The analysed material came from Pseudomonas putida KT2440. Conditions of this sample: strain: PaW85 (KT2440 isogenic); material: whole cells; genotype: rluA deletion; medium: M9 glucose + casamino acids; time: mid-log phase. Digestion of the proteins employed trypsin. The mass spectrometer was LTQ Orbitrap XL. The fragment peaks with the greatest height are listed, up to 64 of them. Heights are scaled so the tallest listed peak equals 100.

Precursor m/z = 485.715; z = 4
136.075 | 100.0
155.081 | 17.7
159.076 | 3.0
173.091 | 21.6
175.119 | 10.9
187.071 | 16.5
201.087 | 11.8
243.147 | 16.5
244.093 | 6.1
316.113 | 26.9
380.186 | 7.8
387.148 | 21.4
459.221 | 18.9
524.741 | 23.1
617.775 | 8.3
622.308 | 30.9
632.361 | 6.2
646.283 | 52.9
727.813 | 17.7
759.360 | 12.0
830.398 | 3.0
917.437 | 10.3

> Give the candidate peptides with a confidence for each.
1) AEDAVYGGEMSAHHYFR [high]

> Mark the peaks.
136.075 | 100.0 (immonium Y)
155.081 | 17.7 (unassigned)
159.076 | 3.0 (int SA)
173.091 | 21.6 (a2)
175.119 | 10.9 (y1)
187.071 | 16.5 (int DA)
201.087 | 11.8 (b2)
243.147 | 16.5 (unassigned)
244.093 | 6.1 (int GGE)
316.113 | 26.9 (b3)
380.186 | 7.8 (y5 2+)
387.148 | 21.4 (b4)
459.221 | 18.9 (y7 2+)
524.741 | 23.1 (y8 2+)
617.775 | 8.3 (y10 2+)
622.308 | 30.9 (y4)
632.361 | 6.2 (unassigned)
646.283 | 52.9 (y11 2+)
727.813 | 17.7 (y12 2+)
759.360 | 12.0 (y5)
830.398 | 3.0 (y6)
917.437 | 10.3 (y7)

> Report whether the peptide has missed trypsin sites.
None were missed.

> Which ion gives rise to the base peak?
The peak at m/z 136.075 belongs to immonium Y, i.e. the immonium ion of tyrosine.

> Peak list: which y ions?
y1, y4, y5, y6, y7, y8, y10, y11 and y12.